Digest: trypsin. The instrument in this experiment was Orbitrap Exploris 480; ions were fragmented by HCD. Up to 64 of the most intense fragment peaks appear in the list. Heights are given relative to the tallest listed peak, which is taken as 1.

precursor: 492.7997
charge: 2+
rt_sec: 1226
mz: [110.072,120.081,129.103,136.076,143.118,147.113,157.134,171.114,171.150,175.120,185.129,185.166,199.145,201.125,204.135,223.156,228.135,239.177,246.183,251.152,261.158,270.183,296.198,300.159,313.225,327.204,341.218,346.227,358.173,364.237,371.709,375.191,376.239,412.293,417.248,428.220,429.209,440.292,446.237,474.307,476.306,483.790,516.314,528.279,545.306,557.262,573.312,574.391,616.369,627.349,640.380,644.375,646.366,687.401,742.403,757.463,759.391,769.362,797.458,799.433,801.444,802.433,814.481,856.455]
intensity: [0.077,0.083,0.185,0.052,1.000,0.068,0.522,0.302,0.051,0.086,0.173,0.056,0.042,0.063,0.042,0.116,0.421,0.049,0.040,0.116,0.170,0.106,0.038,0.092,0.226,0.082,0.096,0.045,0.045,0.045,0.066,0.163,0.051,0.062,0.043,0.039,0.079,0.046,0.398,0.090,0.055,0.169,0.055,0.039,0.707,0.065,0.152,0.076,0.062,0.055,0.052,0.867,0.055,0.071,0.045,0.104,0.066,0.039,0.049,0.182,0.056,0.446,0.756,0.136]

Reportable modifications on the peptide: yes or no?
Negative.

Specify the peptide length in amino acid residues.
Number of residues: 11.

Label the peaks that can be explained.
147.113  y1
204.135  y2
261.158  y3
446.237  y5
545.306  y6
644.375  y7
757.463  y8
814.481  y9
171.114  b2
228.135  b3
341.218  b4
440.292  b5
129.103  y1-18
358.173  y4-17
429.209  y5-17
528.279  y6-17
627.349  y7-17
797.458  y9-17
143.118  a2
313.225  a4
412.293  a5
483.790  parent-18^2
171.150  VV-28 internal
199.145  VV internal
270.183  GLV internal

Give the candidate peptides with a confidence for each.
GIGLVVANGGK 99%
Another precursor seems to contribute: AIDALQEVK (2+), giving b2 185.129, y2 246.183, b3 300.159, y5 616.369, y6 687.401, y7 802.433